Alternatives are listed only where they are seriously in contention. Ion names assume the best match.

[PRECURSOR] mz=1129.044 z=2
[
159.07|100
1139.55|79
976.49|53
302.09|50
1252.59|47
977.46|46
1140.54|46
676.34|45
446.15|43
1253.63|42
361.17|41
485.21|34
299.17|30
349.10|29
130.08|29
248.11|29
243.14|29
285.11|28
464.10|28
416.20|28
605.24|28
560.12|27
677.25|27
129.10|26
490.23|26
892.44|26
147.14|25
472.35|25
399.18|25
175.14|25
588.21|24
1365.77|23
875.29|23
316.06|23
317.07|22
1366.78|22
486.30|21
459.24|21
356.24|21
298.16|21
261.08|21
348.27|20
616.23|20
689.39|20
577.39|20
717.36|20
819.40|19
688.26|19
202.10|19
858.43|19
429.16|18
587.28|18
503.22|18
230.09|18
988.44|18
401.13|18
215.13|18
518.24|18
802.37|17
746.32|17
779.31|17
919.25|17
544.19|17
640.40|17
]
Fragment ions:
147.14 → y1 +K
248.11 → y2 +T
361.17 → y3 +L
490.23 → y4 +E
676.34 → y5 +W
976.49 → y8 +GNE
1139.55 → y9 +Y
1252.59 → y10 +L
1365.77 → y11 +I
302.09 → b2 +WD
416.20 → b3 +N
503.22 → b4 +S
892.44 → b7 +FLE
129.10 → y1-H2O
130.08 → y1-NH3
230.09 → y2-H2O
472.35 → y4-H2O
399.18 → b3-NH3
485.21 → b4-H2O
746.32 → b6-NH3
875.29 → b7-NH3
988.44 → b8-NH3
1140.54 → y9 isotope
1253.63 → y10 isotope
1366.78 → y11 isotope
Candidates: {"WDNSFLEILYGNEWELTK": 0.99}
Modifications: none; Explained intensity: 46%; From protein: Catalase-peroxidase 1 (katG1, A0R609); Observed mass: 2256.073 Da; Order not shown by the fragments: W1-D2, F5-E7, G11-E13

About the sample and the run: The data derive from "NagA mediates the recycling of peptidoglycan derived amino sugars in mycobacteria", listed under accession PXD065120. The biological source of the sample is Mycolicibacterium smegmatis. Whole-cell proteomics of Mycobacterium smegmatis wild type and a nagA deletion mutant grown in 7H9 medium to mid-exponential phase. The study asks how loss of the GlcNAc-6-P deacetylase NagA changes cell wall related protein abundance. For digestion, trypsin was used. Instrument | Orbitrap Fusion. Low-resolution MS/MS; allow 0.5 m/z on fragment masses.